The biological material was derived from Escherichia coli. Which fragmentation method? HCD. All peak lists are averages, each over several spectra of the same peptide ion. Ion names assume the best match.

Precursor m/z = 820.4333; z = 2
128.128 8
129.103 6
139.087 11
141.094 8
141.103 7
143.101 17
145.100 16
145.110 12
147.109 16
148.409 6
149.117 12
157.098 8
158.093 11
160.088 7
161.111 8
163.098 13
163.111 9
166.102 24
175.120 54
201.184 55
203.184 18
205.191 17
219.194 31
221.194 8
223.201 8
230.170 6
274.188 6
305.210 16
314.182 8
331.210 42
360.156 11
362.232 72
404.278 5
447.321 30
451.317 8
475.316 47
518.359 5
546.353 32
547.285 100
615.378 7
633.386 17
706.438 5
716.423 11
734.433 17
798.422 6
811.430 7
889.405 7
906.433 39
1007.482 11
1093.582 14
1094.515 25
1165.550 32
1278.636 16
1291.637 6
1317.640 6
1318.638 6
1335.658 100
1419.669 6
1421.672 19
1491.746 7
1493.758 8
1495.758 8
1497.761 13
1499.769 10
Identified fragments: 175.120 = y1, 274.188 = y2, 331.210 = y3, 547.285 = y5, 906.433 = y8, 1007.482 = y9, 1094.515 = y10, 1165.550 = y11, 1278.636 = y12, 362.232 = b1, 475.316 = b2, 546.353 = b3, 633.386 = b4, 734.433 = b5, 1093.582 = b8, 158.093 = y1-NH3, 314.182 = y3-NH3, 889.405 = y8-NH3, 615.378 = b4-H2O, 716.423 = b5-H2O, 1291.637 = b10-H2O, 447.321 = a2, 518.359 = a3, 706.438 = a5, 811.430 = prec-H2O++, 129.103 = int. GV-CO, 157.098 = int. GV, 360.156 = int. PFD, 305.210 = tag ion
Proposed peptides:
- (itraq8)-GLASTPFDSEGVR (0.99)
Modified residues: an iTRAQ 8-plex tag on the N-terminus | Chemical formula: C64[13C]7H114N19[15N]O24 | Backbone bonds with an ion: 9 of 12 | Residues the ladder does not order: P6-D8, S9-E10